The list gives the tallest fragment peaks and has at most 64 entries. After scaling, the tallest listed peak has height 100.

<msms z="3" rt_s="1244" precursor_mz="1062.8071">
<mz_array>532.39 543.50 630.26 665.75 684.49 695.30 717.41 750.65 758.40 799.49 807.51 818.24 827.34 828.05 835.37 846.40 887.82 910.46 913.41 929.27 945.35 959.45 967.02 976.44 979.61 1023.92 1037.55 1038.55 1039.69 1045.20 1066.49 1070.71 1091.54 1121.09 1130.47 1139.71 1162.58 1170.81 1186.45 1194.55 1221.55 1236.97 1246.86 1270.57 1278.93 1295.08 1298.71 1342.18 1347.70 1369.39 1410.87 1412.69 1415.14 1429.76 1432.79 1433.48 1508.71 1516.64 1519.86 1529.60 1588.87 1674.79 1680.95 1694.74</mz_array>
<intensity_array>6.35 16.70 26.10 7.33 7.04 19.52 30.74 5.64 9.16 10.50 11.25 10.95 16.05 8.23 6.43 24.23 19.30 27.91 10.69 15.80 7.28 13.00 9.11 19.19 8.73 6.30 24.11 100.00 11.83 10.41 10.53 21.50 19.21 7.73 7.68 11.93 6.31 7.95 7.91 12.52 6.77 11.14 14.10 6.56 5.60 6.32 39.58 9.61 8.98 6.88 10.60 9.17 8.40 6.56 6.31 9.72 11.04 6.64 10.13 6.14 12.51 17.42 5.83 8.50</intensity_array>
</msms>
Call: [+229.1629]-QSSYSQQPYNNQGQQQNMESSGS[-18.0106]QGGR
Estimated confidence: 0.45
Could also be: [+229.1629]-QSSYSQQPYNNQGQQQNMESS[-18.0106]GSQGGR (prob. 0.35)
Precursor neutral mass: 3185.399 Da
What each peak is, assuming the first:
  532.39 b3
  630.26 y7
  695.30 b4
  717.41 y8
  828.05 b12^2
  846.40 y9
  887.82 y17^2
  910.46 b6
  959.45 y10-H2O
  1038.55 b7
  1039.69 b7+i
  1091.54 y11
  1246.86 y23^2
  1298.71 b9
  1342.18 b22-H2O^2
  1347.70 y13
  1412.69 b10
  1415.14 y26^2
  1508.71 b11-H2O

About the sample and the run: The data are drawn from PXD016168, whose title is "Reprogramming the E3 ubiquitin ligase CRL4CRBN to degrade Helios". The sample was taken from Homo sapiens. Conditions of this sample: run type: fraction series; strain: Jurkat; material: cells; health: T-cell acute lymphoblastic leukemia cell line; time: 4 hours; tmt channels: vehicle (DMSO) x3, ALV1 1 µM, ALV2 1 µM; fraction: 22. Cleavage enzyme: trypsin. Fragmentation by CID; spectra measured on Orbitrap Fusion Lumos. Fragment m/z values are accurate only to about 0.5.